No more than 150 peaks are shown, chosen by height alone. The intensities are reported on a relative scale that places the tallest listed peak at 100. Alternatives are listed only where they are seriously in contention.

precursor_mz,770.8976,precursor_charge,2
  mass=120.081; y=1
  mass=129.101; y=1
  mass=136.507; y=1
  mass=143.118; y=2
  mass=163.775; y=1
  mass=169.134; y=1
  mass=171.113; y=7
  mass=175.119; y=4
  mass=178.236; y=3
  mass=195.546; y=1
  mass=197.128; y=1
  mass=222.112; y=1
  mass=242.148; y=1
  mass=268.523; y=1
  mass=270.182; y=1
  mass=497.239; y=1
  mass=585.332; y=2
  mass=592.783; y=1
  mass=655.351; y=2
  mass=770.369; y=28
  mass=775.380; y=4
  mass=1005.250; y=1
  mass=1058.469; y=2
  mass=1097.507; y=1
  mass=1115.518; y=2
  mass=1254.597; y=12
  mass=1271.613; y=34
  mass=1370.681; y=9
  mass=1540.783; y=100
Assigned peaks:
ion	m/z
y1 +R	175.119
y5	775.380
y10	1271.613
y11 +V	1370.681
b2 +AV	171.113
b3 +V	270.182
y8-NH3	1058.469
y10-NH3	1254.597
a2	143.118
prec	1540.783
Possible identities:
- AVVPVNADEEWRR: 0.90
Elemental formula: C67H105N21O21 | Precursor error: +0.8 ppm | Bonds covered: 4 of 12 | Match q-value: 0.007 | Neutral mass: 1539.781 Da

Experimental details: Species in the dataset: Spodoptera frugiperda and Trichoplusia ni. Cleavage enzyme: trypsin. Note that fragments of known charge are reported as if singly charged.